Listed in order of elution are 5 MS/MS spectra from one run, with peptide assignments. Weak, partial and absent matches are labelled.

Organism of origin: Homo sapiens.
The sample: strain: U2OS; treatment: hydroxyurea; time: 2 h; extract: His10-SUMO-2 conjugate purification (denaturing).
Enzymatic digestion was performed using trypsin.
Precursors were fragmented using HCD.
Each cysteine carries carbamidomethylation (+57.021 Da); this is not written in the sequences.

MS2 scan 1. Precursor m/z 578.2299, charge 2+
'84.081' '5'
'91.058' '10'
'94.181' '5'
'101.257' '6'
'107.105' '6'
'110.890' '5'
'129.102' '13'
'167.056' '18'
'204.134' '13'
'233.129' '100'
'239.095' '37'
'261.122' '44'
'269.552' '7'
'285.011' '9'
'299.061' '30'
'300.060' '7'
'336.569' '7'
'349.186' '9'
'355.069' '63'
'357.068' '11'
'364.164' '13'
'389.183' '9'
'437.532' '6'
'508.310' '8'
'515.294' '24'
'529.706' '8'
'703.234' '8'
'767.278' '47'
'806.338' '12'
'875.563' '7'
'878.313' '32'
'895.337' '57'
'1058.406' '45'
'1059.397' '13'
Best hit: PYQCNECGK - 60% / PYQCN[Deamidated]QCGK - 15% / PYQCNQ[Deamidated]CGK - 10%
Annotation under the best match:
'84.081' '5' (Imm-K-NH3)
'91.058' '10' (n/a)
'94.181' '5' (n/a)
'101.257' '6' (n/a)
'107.105' '6' (n/a)
'110.890' '5' (n/a)
'129.102' '13' (y1-H2O)
'167.056' '18' (n/a)
'204.134' '13' (y2)
'233.129' '100' (a2)
'239.095' '37' (n/a)
'261.122' '44' (b2)
'269.552' '7' (n/a)
'285.011' '9' (n/a)
'299.061' '30' (n/a)
'300.060' '7' (n/a)
'336.569' '7' (n/a)
'349.186' '9' (n/a)
'355.069' '63' (n/a)
'357.068' '11' (n/a)
'364.164' '13' (y3)
'389.183' '9' (b3)
'437.532' '6' (n/a)
'508.310' '8' (n/a)
'515.294' '24' (n/a)
'529.706' '8' (y8++)
'703.234' '8' (n/a)
'767.278' '47' (y6)
'806.338' '12' (n/a)
'875.563' '7' (n/a)
'878.313' '32' (y7-NH3)
'895.337' '57' (y7)
'1058.406' '45' (y8)
'1059.397' '13' (n/a)

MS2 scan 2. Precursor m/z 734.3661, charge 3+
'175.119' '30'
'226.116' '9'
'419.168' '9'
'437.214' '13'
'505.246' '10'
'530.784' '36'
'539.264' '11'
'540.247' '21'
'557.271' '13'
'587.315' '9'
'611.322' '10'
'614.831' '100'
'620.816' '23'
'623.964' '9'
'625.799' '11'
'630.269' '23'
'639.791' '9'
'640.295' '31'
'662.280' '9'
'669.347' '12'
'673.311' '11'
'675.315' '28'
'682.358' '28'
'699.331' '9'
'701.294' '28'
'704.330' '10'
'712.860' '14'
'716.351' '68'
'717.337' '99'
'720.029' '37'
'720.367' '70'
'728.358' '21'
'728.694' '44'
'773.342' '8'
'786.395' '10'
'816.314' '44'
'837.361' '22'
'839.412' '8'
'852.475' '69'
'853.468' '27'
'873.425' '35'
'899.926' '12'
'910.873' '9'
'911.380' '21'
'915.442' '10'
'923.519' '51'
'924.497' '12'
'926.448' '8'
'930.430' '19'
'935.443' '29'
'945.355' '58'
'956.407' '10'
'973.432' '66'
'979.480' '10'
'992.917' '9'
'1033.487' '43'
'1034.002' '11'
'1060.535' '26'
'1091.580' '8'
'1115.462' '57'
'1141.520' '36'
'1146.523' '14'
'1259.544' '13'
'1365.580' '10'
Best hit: [Carbamyl]-SLQDASRGDPAHAGLAELGHR - 90%
Theoretical neutral mass: 2200.0733 Da
Share of listed intensity explained: 37%
From protein: Pre-B-cell leukemia transcription factor-interacting protein 1 (PBXIP1, Q96AQ6)
Position in protein: 415-435
Annotation:
'175.119' '30' (y1)
'226.116' '9' (b2-H2O)
'419.168' '9' (n/a)
'437.214' '13' (int ELGH)
'505.246' '10' (n/a)
'530.784' '36' (y10++)
'539.264' '11' (n/a)
'540.247' '21' (b5-H2O)
'557.271' '13' (n/a)
'587.315' '9' (n/a)
'611.322' '10' (y5)
'614.831' '100' (y12++)
'620.816' '23' (n/a)
'623.964' '9' (n/a)
'625.799' '11' (n/a)
'630.269' '23' (n/a)
'639.791' '9' (b12++)
'640.295' '31' (n/a)
'662.280' '9' (n/a)
'669.347' '12' (n/a)
'673.311' '11' (n/a)
'675.315' '28' (b13++)
'682.358' '28' (y6)
'699.331' '9' (n/a)
'701.294' '28' (n/a)
'704.330' '10' (n/a)
'712.860' '14' (n/a)
'716.351' '68' (n/a)
'717.337' '99' (n/a)
'720.029' '37' (n/a)
'720.367' '70' (n/a)
'728.358' '21' (p-H2O+++)
'728.694' '44' (p-NH3+++)
'773.342' '8' (n/a)
'786.395' '10' (n/a)
'816.314' '44' (n/a)
'837.361' '22' (n/a)
'839.412' '8' (n/a)
'852.475' '69' (y8)
'853.468' '27' (n/a)
'873.425' '35' (n/a)
'899.926' '12' (n/a)
'910.873' '9' (n/a)
'911.380' '21' (n/a)
'915.442' '10' (y18++)
'923.519' '51' (y9)
'924.497' '12' (n/a)
'926.448' '8' (n/a)
'930.430' '19' (n/a)
'935.443' '29' (n/a)
'945.355' '58' (n/a)
'956.407' '10' (b9-NH3)
'973.432' '66' (b9)
'979.480' '10' (y19++)
'992.917' '9' (n/a)
'1033.487' '43' (n/a)
'1034.002' '11' (n/a)
'1060.535' '26' (n/a)
'1091.580' '8' (n/a)
'1115.462' '57' (n/a)
'1141.520' '36' (b11)
'1146.523' '14' (n/a)
'1259.544' '13' (n/a)
'1365.580' '10' (n/a)

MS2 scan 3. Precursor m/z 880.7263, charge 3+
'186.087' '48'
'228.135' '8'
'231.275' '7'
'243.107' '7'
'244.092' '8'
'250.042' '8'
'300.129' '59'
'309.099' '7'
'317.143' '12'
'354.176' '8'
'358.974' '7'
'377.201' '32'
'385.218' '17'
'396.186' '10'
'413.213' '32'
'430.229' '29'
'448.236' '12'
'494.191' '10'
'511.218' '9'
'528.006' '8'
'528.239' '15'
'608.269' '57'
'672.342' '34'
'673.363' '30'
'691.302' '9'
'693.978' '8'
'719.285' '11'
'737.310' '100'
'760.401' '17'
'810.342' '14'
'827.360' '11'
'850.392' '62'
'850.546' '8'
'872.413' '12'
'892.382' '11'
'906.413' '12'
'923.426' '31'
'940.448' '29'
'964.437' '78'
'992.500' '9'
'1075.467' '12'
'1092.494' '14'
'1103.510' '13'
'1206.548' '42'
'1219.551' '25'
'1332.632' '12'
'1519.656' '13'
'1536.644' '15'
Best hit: GQNIDGQNLYSNENQNLECATEK selected as M+1 - 90%
Theoretical neutral mass: 2638.1565 Da
Share of listed intensity explained: 73%
From protein: Zinc finger protein 518A (ZNF518A, Q6AHZ1)
Position in protein: 725-747
Annotation:
'186.087' '48' (b2)
'228.135' '8' (int NI)
'231.275' '7' (n/a)
'243.107' '7' (int QN)
'244.092' '8' (int NE)
'250.042' '8' (n/a)
'300.129' '59' (b3)
'309.099' '7' (n/a)
'317.143' '12' (n/a)
'354.176' '8' (n/a)
'358.974' '7' (n/a)
'377.201' '32' (y3)
'385.218' '17' (a4)
'396.186' '10' (b4-NH3)
'413.213' '32' (b4)
'430.229' '29' (y4-H2O)
'448.236' '12' (y4)
'494.191' '10' (n/a)
'511.218' '9' (b5-NH3)
'528.006' '8' (n/a)
'528.239' '15' (b5)
'608.269' '57' (y5)
'672.342' '34' (n/a)
'673.363' '30' (n/a)
'691.302' '9' (n/a)
'693.978' '8' (n/a)
'719.285' '11' (n/a)
'737.310' '100' (y6)
'760.401' '17' (n/a)
'810.342' '14' (b8-NH3)
'827.360' '11' (b8)
'850.392' '62' (y7)
'850.546' '8' (n/a)
'872.413' '12' (n/a)
'892.382' '11' (n/a)
'906.413' '12' (n/a)
'923.426' '31' (b9-NH3)
'940.448' '29' (b9)
'964.437' '78' (y8)
'992.500' '9' (n/a)
'1075.467' '12' (y9-NH3)
'1092.494' '14' (y9)
'1103.510' '13' (b10)
'1206.548' '42' (y10)
'1219.551' '25' (n/a)
'1332.632' '12' (n/a)
'1519.656' '13' (n/a)
'1536.644' '15' (y13)

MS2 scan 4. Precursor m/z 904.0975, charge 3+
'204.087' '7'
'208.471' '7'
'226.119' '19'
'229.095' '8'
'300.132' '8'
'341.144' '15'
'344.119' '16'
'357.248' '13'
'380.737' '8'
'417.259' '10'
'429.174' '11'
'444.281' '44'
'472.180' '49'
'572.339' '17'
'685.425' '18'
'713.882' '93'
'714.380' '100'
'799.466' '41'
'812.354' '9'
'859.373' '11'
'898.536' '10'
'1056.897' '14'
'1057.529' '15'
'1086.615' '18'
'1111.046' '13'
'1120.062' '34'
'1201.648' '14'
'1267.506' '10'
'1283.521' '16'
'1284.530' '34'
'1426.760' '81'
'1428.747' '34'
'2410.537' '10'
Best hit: NNDQPQSANANEPQDSTVNLQSPLK selected as M+1 - 90%
Theoretical neutral mass: 2708.2638 Da
Share of listed intensity explained: 79%
From protein: Zinc finger E-box-binding homeobox 1 (ZEB1, P37275)
Position in protein: 658-682
Annotation:
'204.087' '7' (n/a)
'208.471' '7' (n/a)
'226.119' '19' (int QP)
'229.095' '8' (b2)
'300.132' '8' (int NAN)
'341.144' '15' (int DQP)
'344.119' '16' (b3)
'357.248' '13' (y3)
'380.737' '8' (n/a)
'417.259' '10' (n/a)
'429.174' '11' (int NANE)
'444.281' '44' (y4)
'472.180' '49' (b4)
'572.339' '17' (y5)
'685.425' '18' (y6)
'713.882' '93' (y13++)
'714.380' '100' (y13++ iso1)
'799.466' '41' (y7)
'812.354' '9' (n/a)
'859.373' '11' (n/a)
'898.536' '10' (y8)
'1056.897' '14' (n/a)
'1057.529' '15' (n/a)
'1086.615' '18' (y10)
'1111.046' '13' (y21-NH3++)
'1120.062' '34' (n/a)
'1201.648' '14' (y11)
'1267.506' '10' (n/a)
'1283.521' '16' (b12)
'1284.530' '34' (b12 iso1)
'1426.760' '81' (y13)
'1428.747' '34' (n/a)
'2410.537' '10' (n/a)

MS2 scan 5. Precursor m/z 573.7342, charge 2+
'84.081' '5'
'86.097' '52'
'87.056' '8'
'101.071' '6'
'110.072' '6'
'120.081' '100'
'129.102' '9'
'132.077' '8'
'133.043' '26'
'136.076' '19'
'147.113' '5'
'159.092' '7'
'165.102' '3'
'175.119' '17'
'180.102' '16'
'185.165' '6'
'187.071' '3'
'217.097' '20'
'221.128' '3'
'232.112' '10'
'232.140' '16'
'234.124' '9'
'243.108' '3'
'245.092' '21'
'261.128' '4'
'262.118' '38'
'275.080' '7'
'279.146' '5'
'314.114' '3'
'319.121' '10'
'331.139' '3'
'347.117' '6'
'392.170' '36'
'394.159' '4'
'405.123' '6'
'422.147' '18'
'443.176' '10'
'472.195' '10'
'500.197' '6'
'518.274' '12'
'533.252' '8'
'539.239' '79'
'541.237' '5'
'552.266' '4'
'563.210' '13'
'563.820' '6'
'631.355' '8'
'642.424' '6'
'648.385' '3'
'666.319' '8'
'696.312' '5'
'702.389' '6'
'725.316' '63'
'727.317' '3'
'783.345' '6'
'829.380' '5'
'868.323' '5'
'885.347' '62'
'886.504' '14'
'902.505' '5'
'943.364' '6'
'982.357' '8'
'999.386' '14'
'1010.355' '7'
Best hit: FNCWFCGR - 99%
Theoretical neutral mass: 1145.4535 Da
Share of listed intensity explained: 64%
From protein: Zinc finger protein 518A (ZNF518A, Q6AHZ1)
Position in protein: 1449-1456
Annotation:
'84.081' '5' (n/a)
'86.097' '52' (n/a)
'87.056' '8' (Imm-N)
'101.071' '6' (n/a)
'110.072' '6' (n/a)
'120.081' '100' (Imm-F)
'129.102' '9' (n/a)
'132.077' '8' (n/a)
'133.043' '26' (Imm-C(cam))
'136.076' '19' (n/a)
'147.113' '5' (n/a)
'159.092' '7' (Imm-W)
'165.102' '3' (n/a)
'175.119' '17' (y1)
'180.102' '16' (n/a)
'185.165' '6' (n/a)
'187.071' '3' (n/a)
'217.097' '20' (n/a)
'221.128' '3' (n/a)
'232.112' '10' (n/a)
'232.140' '16' (y2)
'234.124' '9' (a2)
'243.108' '3' (n/a)
'245.092' '21' (b2-NH3)
'261.128' '4' (n/a)
'262.118' '38' (b2)
'275.080' '7' (int NC)
'279.146' '5' (n/a)
'314.114' '3' (n/a)
'319.121' '10' (int CW-CO)
'331.139' '3' (n/a)
'347.117' '6' (int CW)
'392.170' '36' (y3)
'394.159' '4' (a3)
'405.123' '6' (b3-NH3)
'422.147' '18' (b3)
'443.176' '10' (y6++)
'472.195' '10' (n/a)
'500.197' '6' (y7++)
'518.274' '12' (n/a)
'533.252' '8' (n/a)
'539.239' '79' (y4)
'541.237' '5' (n/a)
'552.266' '4' (n/a)
'563.210' '13' (n/a)
'563.820' '6' (n/a)
'631.355' '8' (n/a)
'642.424' '6' (n/a)
'648.385' '3' (n/a)
'666.319' '8' (n/a)
'696.312' '5' (n/a)
'702.389' '6' (n/a)
'725.316' '63' (y5)
'727.317' '3' (n/a)
'783.345' '6' (n/a)
'829.380' '5' (n/a)
'868.323' '5' (y6-NH3)
'885.347' '62' (y6)
'886.504' '14' (n/a)
'902.505' '5' (n/a)
'943.364' '6' (n/a)
'982.357' '8' (y7-NH3)
'999.386' '14' (y7)
'1010.355' '7' (n/a)